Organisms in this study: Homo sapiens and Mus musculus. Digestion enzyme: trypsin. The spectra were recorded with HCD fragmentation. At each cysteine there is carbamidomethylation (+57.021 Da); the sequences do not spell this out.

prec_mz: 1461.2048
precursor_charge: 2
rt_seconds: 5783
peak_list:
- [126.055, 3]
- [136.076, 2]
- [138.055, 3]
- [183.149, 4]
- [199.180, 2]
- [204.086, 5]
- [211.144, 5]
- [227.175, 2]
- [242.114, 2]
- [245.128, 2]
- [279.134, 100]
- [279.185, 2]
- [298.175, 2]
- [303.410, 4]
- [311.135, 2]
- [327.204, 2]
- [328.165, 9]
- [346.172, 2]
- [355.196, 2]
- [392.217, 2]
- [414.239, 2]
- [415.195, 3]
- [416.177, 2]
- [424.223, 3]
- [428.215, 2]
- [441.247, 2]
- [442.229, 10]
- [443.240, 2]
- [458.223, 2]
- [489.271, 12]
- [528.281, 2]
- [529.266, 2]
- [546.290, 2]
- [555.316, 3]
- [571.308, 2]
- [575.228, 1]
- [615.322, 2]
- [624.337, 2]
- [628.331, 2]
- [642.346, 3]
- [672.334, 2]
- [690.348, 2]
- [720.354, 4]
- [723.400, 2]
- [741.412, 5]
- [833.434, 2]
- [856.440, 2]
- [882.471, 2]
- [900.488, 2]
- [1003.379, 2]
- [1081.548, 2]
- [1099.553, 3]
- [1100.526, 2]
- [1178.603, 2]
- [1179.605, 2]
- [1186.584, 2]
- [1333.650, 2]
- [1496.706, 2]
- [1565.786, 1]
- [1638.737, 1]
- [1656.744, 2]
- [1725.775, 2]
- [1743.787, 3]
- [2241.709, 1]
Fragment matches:
279.134 → y2
392.217 → y3
489.271 → y4
720.354 → y7
833.434 → y8
1081.548 → y10
1178.603 → y11
227.175 → b2
571.308 → b5
642.346 → b6
741.412 → b7
856.440 → b8
1099.553 → b10
1186.584 → b11
1333.650 → b12
1496.706 → b13
1656.744 → b14
1743.787 → b15
615.322 → y6-H2O
624.337 → b6-H2O
723.400 → b7-H2O
1638.737 → b14-H2O
1725.775 → b15-H2O
199.180 → a2
183.149 → internal PL-CO
211.144 → internal PL
242.114 → internal GSP
245.128 → internal PF
298.175 → internal SPL
328.165 → internal PFT-H2O
346.172 → internal PFT
355.196 → internal GSPL
416.177 → internal TDQA
458.223 → internal LTDQ
546.290 → internal PFTIS
136.076 → Y immonium
1179.605 → y11 isotope
Peptide: LLTDQAVDKDSFYCSPFTISGSPLPY
Chance of being right: 0.98
Could also be: none
Molecular formula: C133H197N29O43S; Bonds covered: 17 of 25; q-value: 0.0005; Specificity: one end was not made by the enzyme; Order not fixed by the main ion series: T3-Q5, K9-D10, F17-T18, S20-S22, P25-Y26